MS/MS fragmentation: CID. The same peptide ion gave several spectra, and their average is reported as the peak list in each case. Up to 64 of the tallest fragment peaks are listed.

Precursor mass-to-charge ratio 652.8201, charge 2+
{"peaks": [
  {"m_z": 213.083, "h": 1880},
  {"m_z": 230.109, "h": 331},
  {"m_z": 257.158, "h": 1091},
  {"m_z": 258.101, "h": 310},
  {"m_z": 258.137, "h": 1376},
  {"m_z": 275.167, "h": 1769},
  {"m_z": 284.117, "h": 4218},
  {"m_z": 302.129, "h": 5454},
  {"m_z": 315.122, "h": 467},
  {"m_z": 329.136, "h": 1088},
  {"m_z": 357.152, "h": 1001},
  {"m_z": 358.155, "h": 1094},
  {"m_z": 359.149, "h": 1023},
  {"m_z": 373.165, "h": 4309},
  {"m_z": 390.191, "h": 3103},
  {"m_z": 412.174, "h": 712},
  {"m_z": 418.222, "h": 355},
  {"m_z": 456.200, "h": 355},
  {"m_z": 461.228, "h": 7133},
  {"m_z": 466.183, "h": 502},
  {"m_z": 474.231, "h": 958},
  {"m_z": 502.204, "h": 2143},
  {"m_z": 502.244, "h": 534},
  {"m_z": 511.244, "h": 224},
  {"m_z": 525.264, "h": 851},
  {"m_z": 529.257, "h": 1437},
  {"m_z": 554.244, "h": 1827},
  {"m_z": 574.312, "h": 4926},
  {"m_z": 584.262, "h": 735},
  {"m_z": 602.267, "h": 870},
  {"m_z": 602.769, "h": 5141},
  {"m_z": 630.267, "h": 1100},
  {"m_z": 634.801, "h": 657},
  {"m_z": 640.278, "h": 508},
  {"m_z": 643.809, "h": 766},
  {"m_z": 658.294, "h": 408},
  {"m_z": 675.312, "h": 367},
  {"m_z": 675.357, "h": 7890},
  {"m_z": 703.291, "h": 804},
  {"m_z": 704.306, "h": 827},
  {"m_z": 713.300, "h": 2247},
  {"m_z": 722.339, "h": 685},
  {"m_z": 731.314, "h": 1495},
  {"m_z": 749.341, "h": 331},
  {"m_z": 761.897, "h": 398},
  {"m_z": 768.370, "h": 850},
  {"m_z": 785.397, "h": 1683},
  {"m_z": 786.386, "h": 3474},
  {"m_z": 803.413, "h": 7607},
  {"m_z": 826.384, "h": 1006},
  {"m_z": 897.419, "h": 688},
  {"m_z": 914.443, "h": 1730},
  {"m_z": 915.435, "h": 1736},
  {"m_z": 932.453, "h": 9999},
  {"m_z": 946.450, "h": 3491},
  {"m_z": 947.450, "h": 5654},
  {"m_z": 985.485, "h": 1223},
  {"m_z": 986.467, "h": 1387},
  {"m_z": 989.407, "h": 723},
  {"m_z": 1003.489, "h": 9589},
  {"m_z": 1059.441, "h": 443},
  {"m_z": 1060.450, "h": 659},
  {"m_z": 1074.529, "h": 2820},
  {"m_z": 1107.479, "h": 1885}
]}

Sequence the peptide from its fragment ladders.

Since the precursor at m/z 652.8201 has charge 2+, its neutral mass is 1303.626 Da.

The y ions, taken from the C-terminus, build up from water plus a proton (19.018):
y2 275.167: +256.149 = a mass that would fit K + Q
y3 390.191: +115.024 = D
y4 461.228: +71.037 = A
y5 574.312: +113.084 = L/I
y6 675.357: +101.045 = T
y7 803.413: +128.056 = Q
y8 932.453: +129.040 = E
y9 1003.489: +71.036 = A
y10 1074.529: +71.040 = A
Whole peptide (MH+) minus the last y ion: 230.10 = a mass that would fit E + T, or M + V

From the N-terminus, the b series, with one proton (1.007) as its origin:
b(n) 302.129: +301.122 = a mass that would fit D + W
b(n) 373.165: +71.036 = A
b(n) 502.204: +129.039 = E
b(n) 630.267: +128.063 = Q
b(n) 731.314: +101.047 = T
b(n) 915.435: +184.121 = a mass that would fit A + L/I
Subtract the last b ion from the whole peptide (MH+, less water): 371.19 = a gap (residues unknown)

That gives [230.10 Da]AAEQTLAD[256.149 Da]; these steps do not settle the rest. Mass does not tell L from I, so L stands for either.

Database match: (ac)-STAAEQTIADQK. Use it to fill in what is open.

Gap 230.10 -> (ac)-ST (230.090)
Gap 256.149 -> QK (256.154)
Peptide mass: 1303.626 Da (calculated).

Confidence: very strong
Peaks accounted for: 213.083 = b2-H2O+, 230.109 = internal-QT, 257.158 = y2-H2O+, 258.101 = internal-EQ, 258.137 = y2-NH3+, 275.167 = y2+, 284.117 = b3-H2O+, 302.129 = b3+, 315.122 = internal-ADQ, 329.136 = internal-AEQ, 359.149 = internal-EQT, 373.165 = b4+, 390.191 = y3+, 461.228 = y4+, 502.204 = b5+, 502.244 = y9++, 529.257 = y10-NH3++, 574.312 = y5+, 602.267 = a6+, 630.267 = b6+, 643.809 = parent-H2O++, 675.357 = y6+, 713.300 = b7-H2O+, 731.314 = b7+, 785.397 = y7-H2O+, 786.386 = y7-NH3+, 803.413 = y7+, 826.384 = b8-H2O+, 897.419 = b9-H2O+, 914.443 = y8-H2O+, 915.435 = b9+, 932.453 = y8+, 985.485 = y9-H2O+, 986.467 = y9-NH3+, 1003.489 = y9+, 1074.529 = y10+